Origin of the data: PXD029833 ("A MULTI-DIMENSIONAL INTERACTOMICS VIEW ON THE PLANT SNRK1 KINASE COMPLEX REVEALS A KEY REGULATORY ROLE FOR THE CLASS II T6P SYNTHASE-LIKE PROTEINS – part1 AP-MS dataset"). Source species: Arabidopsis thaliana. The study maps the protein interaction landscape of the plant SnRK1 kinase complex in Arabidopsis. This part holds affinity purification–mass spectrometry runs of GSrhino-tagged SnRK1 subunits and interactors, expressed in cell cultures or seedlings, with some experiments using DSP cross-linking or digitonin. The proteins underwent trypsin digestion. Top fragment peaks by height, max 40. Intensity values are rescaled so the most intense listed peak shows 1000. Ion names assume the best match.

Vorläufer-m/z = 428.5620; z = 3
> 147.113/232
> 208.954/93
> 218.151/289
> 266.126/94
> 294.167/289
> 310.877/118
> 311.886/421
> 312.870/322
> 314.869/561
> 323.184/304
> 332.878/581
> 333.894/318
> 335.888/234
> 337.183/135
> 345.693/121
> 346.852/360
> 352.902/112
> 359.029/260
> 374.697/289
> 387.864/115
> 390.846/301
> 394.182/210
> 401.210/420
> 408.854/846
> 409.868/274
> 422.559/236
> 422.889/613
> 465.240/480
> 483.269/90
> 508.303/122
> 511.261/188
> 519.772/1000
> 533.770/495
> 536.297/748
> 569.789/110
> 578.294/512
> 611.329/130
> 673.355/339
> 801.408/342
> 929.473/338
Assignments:
- y1 +K, 147.11
- y2 +A, 218.15
- y4 +QH, 483.27
- y5 +Q, 611.33
- y6^2 +H, 374.70
- b2 +RH, 294.17
- b4 +LE, 536.30
- b5 +H, 673.36
- b5^2, 337.18
- b6 +Q, 801.41
- b6^2, 401.21
- b7 +Q, 929.47
- b7^2, 465.24
- b8^2 +H, 533.77
- a4, 508.30
- parent-H2O^3, 422.56
- parent-NH3^3, 422.89
- int. HQ, 266.13
- int. HQQ, 394.18
Proposed sequence: RHLEHQQHAK
ID confidence: confident
Chemical formula: C54H86N22O15
Bonds covered: 7 of 9
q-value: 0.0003
Stretches of unproven order: R1-H2, L3-E4